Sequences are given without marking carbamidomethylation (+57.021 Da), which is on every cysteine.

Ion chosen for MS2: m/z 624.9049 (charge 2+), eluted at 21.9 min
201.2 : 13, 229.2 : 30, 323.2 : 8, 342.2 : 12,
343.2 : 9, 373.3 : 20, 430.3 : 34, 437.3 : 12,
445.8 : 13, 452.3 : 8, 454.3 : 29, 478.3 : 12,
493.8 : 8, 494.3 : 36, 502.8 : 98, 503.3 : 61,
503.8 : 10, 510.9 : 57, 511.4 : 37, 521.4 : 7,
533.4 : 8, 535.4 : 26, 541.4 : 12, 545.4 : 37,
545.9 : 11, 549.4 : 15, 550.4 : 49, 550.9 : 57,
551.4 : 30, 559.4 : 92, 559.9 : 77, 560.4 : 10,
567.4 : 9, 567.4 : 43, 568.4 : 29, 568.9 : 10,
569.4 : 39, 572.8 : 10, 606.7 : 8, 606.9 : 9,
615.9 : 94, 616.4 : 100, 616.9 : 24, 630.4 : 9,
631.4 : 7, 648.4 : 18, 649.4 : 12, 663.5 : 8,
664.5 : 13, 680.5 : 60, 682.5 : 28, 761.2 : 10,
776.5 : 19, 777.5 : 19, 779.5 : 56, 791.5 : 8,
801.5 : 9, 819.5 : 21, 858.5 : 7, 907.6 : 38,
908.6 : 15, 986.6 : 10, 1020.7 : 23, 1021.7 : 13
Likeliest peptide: EVIKVIHGKLL (99%)
PTMs: none | Formula: C59H105N15O14 | Monoisotopic mass: 1247.7965 Da | Explained intensity: 52% | Bonds covered: 9 of 10 | From protein: GTP-binding protein Rheb (RHEB, Q15382) | Taxon: Homo sapiens | Observed mass: 1247.795 Da | Order taken from the database: E1-V2
Fragment ions: y3 = 373.3, y4 = 430.3, y5 = 567.4, y6 = 680.5, y7 = 779.5, y8 = 907.6, y8²⁺ = 454.3, y9 = 1020.7, y9²⁺ = 510.9, b2 = 229.2, b3 = 342.2, b5 = 569.4, b6 = 682.5, b7 = 819.5, b9²⁺ = 502.8, b10²⁺ = 559.4, y6-NH3 = 663.5, b4-H2O = 452.3, b6-H2O = 664.5, b7-H2O = 801.5, b8-H2O = 858.5, b9-H2O = 986.6, a2 = 201.2, a5 = 541.4, a7 = 791.5, precursor-H2O²⁺ = 615.9, y8 M+1 = 908.6, y9 M+1 = 1021.7

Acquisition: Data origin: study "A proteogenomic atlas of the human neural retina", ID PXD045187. The sample derives from Homo sapiens. Conditions of this sample: material: neural retina; clinical group: healthy (no visual impairment). Enzyme used for proteolysis: chymotrypsin. Instrument = timsTOF Pro 2. Fragments were measured at unit resolution, so match them within 0.5 m/z.